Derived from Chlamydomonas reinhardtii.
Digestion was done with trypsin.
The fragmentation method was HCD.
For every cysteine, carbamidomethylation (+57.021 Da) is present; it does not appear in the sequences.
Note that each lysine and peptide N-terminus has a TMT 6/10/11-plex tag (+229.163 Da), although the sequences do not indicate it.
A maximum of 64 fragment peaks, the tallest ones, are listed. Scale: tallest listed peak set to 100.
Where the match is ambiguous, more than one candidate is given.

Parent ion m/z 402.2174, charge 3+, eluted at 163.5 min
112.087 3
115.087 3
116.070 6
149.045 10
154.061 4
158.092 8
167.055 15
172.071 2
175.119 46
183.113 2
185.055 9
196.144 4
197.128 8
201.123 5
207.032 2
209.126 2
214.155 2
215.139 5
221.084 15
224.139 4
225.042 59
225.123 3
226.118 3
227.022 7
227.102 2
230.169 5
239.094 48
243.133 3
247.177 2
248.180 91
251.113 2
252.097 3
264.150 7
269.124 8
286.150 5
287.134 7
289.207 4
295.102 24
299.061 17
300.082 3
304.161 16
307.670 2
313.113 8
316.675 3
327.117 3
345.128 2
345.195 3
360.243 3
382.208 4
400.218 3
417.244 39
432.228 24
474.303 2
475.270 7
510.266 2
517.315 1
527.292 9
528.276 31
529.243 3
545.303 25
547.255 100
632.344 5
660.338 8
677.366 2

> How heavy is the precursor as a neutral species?
1203.630 Da, which is the difference m/z − 1.00728 multiplied by 3.

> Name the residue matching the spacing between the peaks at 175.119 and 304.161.
They sit 129.042 apart, and that matches glutamate (E) (residue mass 129.043).

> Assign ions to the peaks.
* 547.255 = b3
* 175.119 = y1
* 417.244 = y3
* 528.276 = y4-NH3
* 545.303 = y4
* 432.228 = b2
* 304.161 = y2
* 527.292 = y4-H2O
* 158.092 = y1-NH3
* 660.338 = b4
* 264.150 = y4-H2O++
* 287.134 = y2-NH3
* 632.344 = a4
* 286.150 = y2-H2O
* 215.139 = internal-LE-CO
* 230.169 = intact tag
* 345.195 = b1
* 243.133 = internal-LE
* 112.087 = imm(R-NH3)
* 529.243 = b3-H2O
* 225.123 = internal-LE-H2O
* 400.218 = y3-NH3
* 209.126 = y3++

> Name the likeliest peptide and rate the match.
DSDLQLER
Reliability: secure, 99%

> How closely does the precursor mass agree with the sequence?
Calc. m/z 402.2172, error +0.5 ppm.

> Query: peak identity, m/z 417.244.
m/z 417.244 is assigned as y3, that is, the last 3 residues (LER), charge 1+.

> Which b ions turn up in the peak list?
b1, b2, b3 and b4.

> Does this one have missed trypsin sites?
None were missed.